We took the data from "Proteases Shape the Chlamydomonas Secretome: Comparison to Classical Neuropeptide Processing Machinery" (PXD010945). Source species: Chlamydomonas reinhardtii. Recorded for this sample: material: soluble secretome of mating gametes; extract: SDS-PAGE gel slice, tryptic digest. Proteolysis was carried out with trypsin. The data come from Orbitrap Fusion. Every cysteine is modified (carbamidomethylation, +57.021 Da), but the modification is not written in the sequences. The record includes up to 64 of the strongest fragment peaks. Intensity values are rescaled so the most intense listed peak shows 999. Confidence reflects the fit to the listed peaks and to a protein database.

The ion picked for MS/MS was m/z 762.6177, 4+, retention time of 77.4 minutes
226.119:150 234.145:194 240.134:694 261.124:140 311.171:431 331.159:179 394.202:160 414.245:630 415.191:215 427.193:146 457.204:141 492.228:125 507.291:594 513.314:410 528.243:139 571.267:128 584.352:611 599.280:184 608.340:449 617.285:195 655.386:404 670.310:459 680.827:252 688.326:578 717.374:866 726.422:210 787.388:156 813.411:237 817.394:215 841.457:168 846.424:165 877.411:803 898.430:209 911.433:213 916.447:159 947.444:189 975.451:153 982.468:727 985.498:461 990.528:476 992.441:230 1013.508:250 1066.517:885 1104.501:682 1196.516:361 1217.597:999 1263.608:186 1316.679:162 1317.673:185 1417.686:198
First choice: ATASGSAAAVEPAAASTSETVLEEEPKEESK [99%]
Modifications: none | Theoretical neutral mass: 3046.4466 Da | Precursor mass error: -1.6 ppm | Explained intensity: 59% | Source protein: CS domain-containing protein (CHLRE_17g711650v5, A0A2K3CPM2) | Protein positions: 142-172 | Species: Chlamydomonas reinhardtii | Observed mass: 3046.442 Da | Order not shown by the fragments: A1-S4, G5-A8, S16-T17, S18-E19, P26-K27, S30-K31
Matched peaks: 1217.597 y10, 1066.517 y20^2+, 717.374 y6, 982.468 y18^2+, 240.134 internal PAA, 1104.501 y9, 688.326 b9, 985.498 a12, 670.310 b9-H2O, 311.171 internal PAAA, 1013.508 b12, 817.394 y14^2+, 911.433 y16^2+, 898.430 b11-H2O, 1417.686 y12, 617.285 b8, 234.145 y2, 1317.673 y11 iso1, 599.280 b8-H2O, 331.159 b4, 846.424 y7, 1316.679 y11, 916.447 b11, 787.388 b10, 975.451 y8, 226.119 b3-H2O, 457.204 b6-H2O, 528.243 b7-H2O, 492.228 y4